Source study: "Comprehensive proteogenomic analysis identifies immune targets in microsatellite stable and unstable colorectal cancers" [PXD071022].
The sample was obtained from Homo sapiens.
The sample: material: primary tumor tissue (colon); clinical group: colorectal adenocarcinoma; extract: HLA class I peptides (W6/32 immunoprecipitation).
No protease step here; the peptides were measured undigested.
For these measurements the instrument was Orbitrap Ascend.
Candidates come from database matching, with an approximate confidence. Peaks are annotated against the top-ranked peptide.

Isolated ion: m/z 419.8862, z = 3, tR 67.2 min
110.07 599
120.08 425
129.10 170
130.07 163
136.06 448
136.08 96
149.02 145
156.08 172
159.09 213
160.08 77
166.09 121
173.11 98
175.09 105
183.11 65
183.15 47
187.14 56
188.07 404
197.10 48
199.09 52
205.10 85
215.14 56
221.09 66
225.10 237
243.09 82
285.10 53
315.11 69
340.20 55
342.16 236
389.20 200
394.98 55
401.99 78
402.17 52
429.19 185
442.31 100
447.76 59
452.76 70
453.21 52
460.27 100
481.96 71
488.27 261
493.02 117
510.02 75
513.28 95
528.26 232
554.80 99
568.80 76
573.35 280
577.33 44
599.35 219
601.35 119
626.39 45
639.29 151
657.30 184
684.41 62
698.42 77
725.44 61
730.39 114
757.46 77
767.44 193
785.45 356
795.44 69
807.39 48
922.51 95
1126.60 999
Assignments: y9 at 1126.60 | H immonium at 110.07 | a5 at 573.35 | b4 at 488.27 | y2 at 342.16 | y4 at 528.26 | W immonium at 159.09 | b3 at 389.20 | y3 at 429.19 | y5 at 657.30 | y5-H2O at 639.29 | b5 at 601.35 | b6 at 730.39 | a4 at 460.27 | y9-H2O^2 at 554.80 | y8^2 at 513.28 | y1 at 205.10 | int(EVSH) at 453.21
Best hit: MTRVIEVSHW (confidence 0.99)
Monoisotopic mass: 1256.6336 Da; Precursor mass error: +2.5 ppm; Explained intensity: 44%; Bond coverage: 9 of 9; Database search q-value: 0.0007; Protein's organism: Homo sapiens; Neutral mass: 1256.637 Da